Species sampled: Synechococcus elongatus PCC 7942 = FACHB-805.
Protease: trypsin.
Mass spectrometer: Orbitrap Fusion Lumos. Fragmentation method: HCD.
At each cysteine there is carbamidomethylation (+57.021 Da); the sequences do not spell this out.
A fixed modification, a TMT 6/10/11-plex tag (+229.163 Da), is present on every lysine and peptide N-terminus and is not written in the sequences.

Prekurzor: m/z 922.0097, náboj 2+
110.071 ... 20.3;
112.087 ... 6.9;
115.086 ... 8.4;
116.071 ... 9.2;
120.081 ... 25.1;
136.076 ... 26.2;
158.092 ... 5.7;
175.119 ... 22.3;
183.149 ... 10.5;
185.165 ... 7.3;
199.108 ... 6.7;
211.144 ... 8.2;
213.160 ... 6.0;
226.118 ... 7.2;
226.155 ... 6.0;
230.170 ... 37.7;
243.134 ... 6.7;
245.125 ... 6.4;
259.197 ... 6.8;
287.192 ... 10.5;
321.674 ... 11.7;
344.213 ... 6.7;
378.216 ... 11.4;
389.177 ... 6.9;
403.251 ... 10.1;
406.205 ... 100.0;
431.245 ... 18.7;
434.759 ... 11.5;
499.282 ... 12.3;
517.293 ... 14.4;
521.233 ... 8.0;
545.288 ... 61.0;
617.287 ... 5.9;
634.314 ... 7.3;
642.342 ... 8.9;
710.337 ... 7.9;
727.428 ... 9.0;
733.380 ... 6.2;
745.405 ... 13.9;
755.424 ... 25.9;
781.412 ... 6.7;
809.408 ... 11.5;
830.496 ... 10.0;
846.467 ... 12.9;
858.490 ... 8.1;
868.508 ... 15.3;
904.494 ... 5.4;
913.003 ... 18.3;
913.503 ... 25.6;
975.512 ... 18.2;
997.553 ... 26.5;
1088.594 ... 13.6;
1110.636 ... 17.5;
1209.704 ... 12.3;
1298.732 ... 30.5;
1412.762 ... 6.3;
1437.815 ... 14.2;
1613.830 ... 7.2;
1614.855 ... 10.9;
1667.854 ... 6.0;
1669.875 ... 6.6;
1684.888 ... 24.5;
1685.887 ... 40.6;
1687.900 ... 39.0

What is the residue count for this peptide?
Its length is 16 residues.

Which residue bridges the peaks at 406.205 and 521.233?
The residue mass of aspartate (D) is 115.027, which matches the gap of 115.028.

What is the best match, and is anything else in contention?
GGSNPLLELVLDSGSR (prob. 99%)

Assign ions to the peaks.
112.087 (imm. R-NH3), 158.092 (y1-NH3), 175.119 (y1), 183.149 (internal PL-CO), 185.165 (internal LV-CO), 211.144 (internal PL), 213.160 (internal LV), 230.170 (whole tag), 243.134 (internal LE), 245.125 (y2-NH3), 259.197 (a1), 287.192 (b1), 344.213 (b2), 389.177 (y4-NH3), 403.251 (a3), 406.205 (y4), 431.245 (b3), 517.293 (a4), 521.233 (y5), 545.288 (b4), 617.287 (y6-NH3), 634.314 (y6), 642.342 (b5), 727.428 (a6), 733.380 (y7), 755.424 (b6), 846.467 (y8), 868.508 (b7), 913.003 (p-H2O^2), 913.503 (p-NH3^2), 975.512 (y9), 997.553 (b8), 1088.594 (y10), 1110.636 (b9), 1209.704 (b10), 1298.732 (y12), 1412.762 (y13), 1437.815 (b12)

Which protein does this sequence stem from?
CAAX prenyl protease 2/Lysostaphin resistance protein A-like domain-containing protein (Synpcc7942_0484, Q31R03), residues 364 to 379; it is shared, with other genes numbering 1.

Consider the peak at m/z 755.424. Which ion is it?
The ion observed at m/z 755.424 is b6. It represents the first 6 residues (GGSNPL), charge 1+.